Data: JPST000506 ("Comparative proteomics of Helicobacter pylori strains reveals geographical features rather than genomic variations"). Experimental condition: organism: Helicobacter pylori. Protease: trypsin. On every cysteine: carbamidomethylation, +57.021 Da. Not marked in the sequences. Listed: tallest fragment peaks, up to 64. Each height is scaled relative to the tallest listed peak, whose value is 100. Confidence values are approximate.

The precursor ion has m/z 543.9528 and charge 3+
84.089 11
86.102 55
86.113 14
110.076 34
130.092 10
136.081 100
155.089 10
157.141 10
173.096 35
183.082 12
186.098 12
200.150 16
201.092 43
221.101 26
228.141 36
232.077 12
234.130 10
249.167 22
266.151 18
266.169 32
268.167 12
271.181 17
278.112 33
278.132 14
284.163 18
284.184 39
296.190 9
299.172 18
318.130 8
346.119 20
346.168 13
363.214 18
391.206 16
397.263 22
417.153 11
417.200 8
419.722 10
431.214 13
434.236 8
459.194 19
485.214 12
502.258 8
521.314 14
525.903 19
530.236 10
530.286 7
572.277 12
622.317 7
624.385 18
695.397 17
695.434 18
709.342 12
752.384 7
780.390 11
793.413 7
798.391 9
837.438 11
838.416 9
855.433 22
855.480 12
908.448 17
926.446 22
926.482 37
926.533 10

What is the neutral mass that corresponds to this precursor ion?
Computed: 1628.837 Da. Method: (m/z − 1.00728) × 3.

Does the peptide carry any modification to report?
No modifications to list.

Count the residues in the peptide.
A total of 15 residues.

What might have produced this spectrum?
EALYGGIACANLLHK 99%

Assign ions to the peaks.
{"173.10": "a2+", "183.08": "b2-H2O+", "201.09": "b2+", "278.11": "internal-YGG", "284.16": "y2+", "299.17": "internal-ANL", "346.12": "internal-CAN", "397.26": "y3+", "417.15": "internal-ACAN", "419.72": "y7-NH3++", "624.39": "y5+", "695.43": "y6+", "838.42": "y7-NH3+", "855.43": "y7+", "926.48": "y8+"}

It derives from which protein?
Guanosine polyphosphate pyrophosphohydrolase (AM496_00540, A0ABD4B7M0, Helicobacter pylori), residues 115 to 129 (not unique: other genes encoding it, 29).